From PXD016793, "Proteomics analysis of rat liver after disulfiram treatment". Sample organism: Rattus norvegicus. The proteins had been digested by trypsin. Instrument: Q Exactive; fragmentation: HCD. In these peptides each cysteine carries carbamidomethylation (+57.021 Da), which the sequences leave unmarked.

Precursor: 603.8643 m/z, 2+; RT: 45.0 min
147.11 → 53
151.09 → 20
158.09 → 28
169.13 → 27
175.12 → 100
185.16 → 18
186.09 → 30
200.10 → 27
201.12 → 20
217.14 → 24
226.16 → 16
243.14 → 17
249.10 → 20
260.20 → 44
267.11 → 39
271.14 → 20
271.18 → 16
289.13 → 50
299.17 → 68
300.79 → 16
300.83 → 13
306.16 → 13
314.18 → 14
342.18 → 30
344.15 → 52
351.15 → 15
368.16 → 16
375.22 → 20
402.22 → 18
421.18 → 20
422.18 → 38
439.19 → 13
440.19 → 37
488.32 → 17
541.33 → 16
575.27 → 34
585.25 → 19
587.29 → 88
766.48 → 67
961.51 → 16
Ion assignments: {"147.11": "y1", "541.33": "y5", "766.48": "y7", "200.10": "b3", "271.14": "b4", "342.18": "b5", "243.14": "a4", "314.18": "a5"}
First choice: AAGAAVPKPTPVK
Certainty: near certain
PTMs: none
Mass error: +0.7 ppm
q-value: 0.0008
Neutral mass: 1205.714 Da